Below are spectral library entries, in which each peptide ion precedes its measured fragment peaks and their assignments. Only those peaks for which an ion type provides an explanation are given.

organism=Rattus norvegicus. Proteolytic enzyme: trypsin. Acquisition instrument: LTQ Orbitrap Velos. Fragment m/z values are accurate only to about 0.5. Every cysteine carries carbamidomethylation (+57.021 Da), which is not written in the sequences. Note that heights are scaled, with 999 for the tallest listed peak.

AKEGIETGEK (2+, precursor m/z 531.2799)
200.1: 272 b2 / 258.1: 114 y2-18 / 329.2: 235 b3 / 434.3: 193 y4 / 563.3: 174 y5 /
733.3: 682 y7 / 734.3: 161 y7 iso1 / 844.4: 95 y8-18 / 862.4: 999 y8 / 863.4: 407 y8 iso1 /
915.5: 188 b9 / 916.5: 100 b9 iso1
Match probability: 98%

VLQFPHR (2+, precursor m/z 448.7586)
175.0: 92 y1 / 185.1: 263 a2 / 213.1: 284 b2 / 312.1: 34 y2 / 341.2: 419 b3 /
342.7: 481 y5^2 / 399.3: 221 y6^2 / 409.2: 623 y3 / 410.2: 79 y3 iso1 / 439.9: 322 precursor-18^2 /
460.2: 102 a4 / 488.3: 192 b4 / 489.2: 35 b4 iso1 / 556.2: 855 y4 / 557.2: 189 y4 iso1 /
585.4: 23 b5 / 667.3: 48 y5-17 / 668.4: 21 y5-17 iso1 / 684.3: 999 y5 / 685.3: 300 y5 iso1 /
694.3: 40 a6 / 722.4: 131 b6 / 723.3: 41 b6 iso1 / 797.5: 28 y6
Match probability: 99%

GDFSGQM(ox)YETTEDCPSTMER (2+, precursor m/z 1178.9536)
536.3: 92 y4 / 623.4: 108 y5 / 720.4: 999 y6 / 721.4: 169 y6 iso1 / 880.4: 818 y7 /
881.5: 198 y7 iso1 / 902.4: 102 b8 / 976.0: 98 y16^2 / 995.4: 658 y8 / 996.5: 129 y8 iso1 /
1013.4: 140 b9-18 / 1014.5: 104 b9-18 iso1 / 1031.5: 312 b9 / 1032.5: 95 b9 iso1 / 1093.2: 287 y18^2 /
1107.5: 66 y9-17 / 1124.5: 437 y9 / 1125.5: 168 y9 iso1 / 1132.4: 179 b10 / 1133.4: 87 b10 iso1 /
1215.5: 107 b11-18 / 1225.5: 671 y10 / 1226.5: 198 y10 iso1 / 1233.6: 95 b11 / 1308.5: 64 y11-18 /
1326.4: 881 y11 / 1327.4: 399 y11 iso1 / 1344.5: 146 b12-18 / 1362.4: 168 b12 / 1455.3: 352 y12 /
1456.3: 190 y12 iso1
Match probability: 99%

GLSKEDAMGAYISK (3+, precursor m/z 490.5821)
347.2: 126 y3 / 385.3: 155 y7^2 / 416.8: 264 b8^2 / 445.3: 81 b9^2 / 469.3: 344 y9-18^2 /
481.1: 346 b10^2 / 510.3: 272 y4 / 581.4: 263 y5 / 618.9: 169 b12^2 / 621.3: 72 y6-17 /
638.3: 999 y6 / 639.4: 254 y6 iso1 / 650.5: 454 y12^2 / 701.3: 426 b7 / 702.3: 119 b7 iso1 /
769.4: 100 y7 / 832.4: 161 b8
Match probability: 99%